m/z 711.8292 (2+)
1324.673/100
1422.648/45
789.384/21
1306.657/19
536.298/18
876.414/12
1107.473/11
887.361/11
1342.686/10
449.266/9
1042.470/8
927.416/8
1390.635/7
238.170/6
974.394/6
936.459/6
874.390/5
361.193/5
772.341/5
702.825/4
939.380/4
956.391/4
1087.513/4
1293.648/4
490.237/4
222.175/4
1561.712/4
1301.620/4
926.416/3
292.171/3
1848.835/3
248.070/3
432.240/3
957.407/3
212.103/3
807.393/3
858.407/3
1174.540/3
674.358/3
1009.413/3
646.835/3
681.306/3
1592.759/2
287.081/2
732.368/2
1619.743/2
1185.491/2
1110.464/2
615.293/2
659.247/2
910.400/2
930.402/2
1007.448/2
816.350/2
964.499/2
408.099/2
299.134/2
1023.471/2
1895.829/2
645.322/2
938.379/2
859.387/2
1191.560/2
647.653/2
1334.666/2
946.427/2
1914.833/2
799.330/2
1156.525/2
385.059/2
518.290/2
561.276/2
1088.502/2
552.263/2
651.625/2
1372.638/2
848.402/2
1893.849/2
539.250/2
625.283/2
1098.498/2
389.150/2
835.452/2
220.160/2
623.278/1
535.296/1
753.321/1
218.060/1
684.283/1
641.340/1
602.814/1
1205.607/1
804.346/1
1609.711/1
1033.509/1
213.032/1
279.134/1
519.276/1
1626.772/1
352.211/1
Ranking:
* R(+6.02)ES(+79.97)EALDSPNSK(+4.03) (prob. 99%)
Chemical formula: C47[13C]6H86[2H]4N17O26P | Calculated mass: 1421.6433 Da | Precursor mass error: +0.4 ppm | Matched intensity: 38% | Species: Homo sapiens | Residues whose order the peaks leave open: R1-E2, S3-E4, S11-K12
Peak labels:
y2-H2O+	220.160
y2+	238.170
b2+	292.171
int. SPN	299.134
y3+	352.211
b3-H3PO4+	361.193
y4-NH3+	432.240
y4+	449.266
b4-H3PO4+	490.237
y5-H2O+	518.290
y5-NH3+	519.276
y5+	536.298
b5-H3PO4+	561.276
b5+	659.247
b6-H3PO4+	674.358
p-H2O++	702.825
b6+	772.341
b7-H3PO4+	789.384
y8+	835.452
b8-H3PO4+	876.414
b7+	887.361
b8-H2O+	956.391
b8-H2O+ isotope	957.407
b8+	974.394
y10-H3PO4+	1033.509
b10-H3PO4+	1087.513
b10-H3PO4+ isotope	1088.502
b11-H3PO4+	1174.540
b10+	1185.491
p+	1422.648

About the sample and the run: Taxonomy: Homo sapiens. SDS/TCEP lysis, SP3 digestion with Lys-C/trypsin, TiO2 then Fe-NTA phosphopeptide enrichment, high-pH C18 fractionation into 12 concatenated fractions; SILAC (light/medium/heavy) analysed on Q Exactive HF-X. For digestion, trypsin was used. Mass spectrometer: Q Exactive HF-X. Fragments with a clear isotope pattern were recalculated as singly charged ions.